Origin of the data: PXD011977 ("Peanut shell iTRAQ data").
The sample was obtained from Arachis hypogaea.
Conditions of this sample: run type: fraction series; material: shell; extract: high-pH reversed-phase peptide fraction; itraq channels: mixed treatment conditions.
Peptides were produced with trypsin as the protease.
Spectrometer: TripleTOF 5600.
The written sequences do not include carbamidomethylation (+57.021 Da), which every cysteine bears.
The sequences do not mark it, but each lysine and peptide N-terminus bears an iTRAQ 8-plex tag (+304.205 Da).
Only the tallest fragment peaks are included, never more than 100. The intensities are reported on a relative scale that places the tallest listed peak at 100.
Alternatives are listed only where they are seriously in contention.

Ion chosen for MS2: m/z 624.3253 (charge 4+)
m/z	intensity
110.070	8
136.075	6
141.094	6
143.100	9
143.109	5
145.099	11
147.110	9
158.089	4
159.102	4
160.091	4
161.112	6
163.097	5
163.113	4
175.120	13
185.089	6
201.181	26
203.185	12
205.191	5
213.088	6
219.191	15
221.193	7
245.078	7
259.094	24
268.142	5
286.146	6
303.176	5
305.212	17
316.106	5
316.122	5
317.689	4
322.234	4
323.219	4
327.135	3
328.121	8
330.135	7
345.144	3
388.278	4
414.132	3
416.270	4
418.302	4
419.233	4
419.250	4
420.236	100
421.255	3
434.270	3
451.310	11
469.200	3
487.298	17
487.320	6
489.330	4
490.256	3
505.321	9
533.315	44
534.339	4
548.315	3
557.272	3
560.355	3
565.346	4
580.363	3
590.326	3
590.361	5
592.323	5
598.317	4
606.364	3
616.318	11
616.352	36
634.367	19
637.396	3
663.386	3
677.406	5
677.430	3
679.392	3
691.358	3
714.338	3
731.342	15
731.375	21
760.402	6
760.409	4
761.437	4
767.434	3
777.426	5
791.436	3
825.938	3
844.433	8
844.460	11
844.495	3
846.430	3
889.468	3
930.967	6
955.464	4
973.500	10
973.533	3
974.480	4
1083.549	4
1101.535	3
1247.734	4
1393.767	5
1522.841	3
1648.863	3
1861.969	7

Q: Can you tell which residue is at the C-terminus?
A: Arginine, i.e. R.

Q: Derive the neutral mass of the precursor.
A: 2493.272 Da, i.e. (m/z − 1.00728) × 4.

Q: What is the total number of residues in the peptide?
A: 16 residues long.

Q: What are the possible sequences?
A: DITPDDKQELDEALQR
Posterior probability: 0.99

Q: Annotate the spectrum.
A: 420.24 [b1]; 533.32 [b2]; 616.35 [y5]; 731.38 [y6]; 634.37 [b3]; 487.30 [y4]; 305.21 [cleaved tag]; 175.12 [y1]; 844.46 [y7]; 973.50 [y8]; 505.32 [a2]; 1861.97 [b11-NH3]; 286.15 [y2-NH3]; 930.97 [y13++]; 303.18 [y2]; 1393.77 [b7]; 1083.55 [y9-H2O]; 760.41 [PDDK internal]; 955.46 [y8-H2O]; 761.44 [b8++]; 598.32 [y5-H2O]; 158.09 [y1-NH3]; 714.34 [y6-NH3]; 1101.54 [y9]; 825.94 [b9++]; 767.43 [y10++]; 1648.86 [y11]; 606.36 [a3]

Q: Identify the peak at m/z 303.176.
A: m/z 303.176 is y2: the last 2 residues (QR), charge 1+.

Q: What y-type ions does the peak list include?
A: y1, y2, y4, y5, y6, y7, y8, y9, y10, y11 and y13.

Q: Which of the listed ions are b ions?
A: b1, b2, b3, b7, b8 and b9.

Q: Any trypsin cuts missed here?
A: The enzyme failed to cut after K7, giving a count of 1.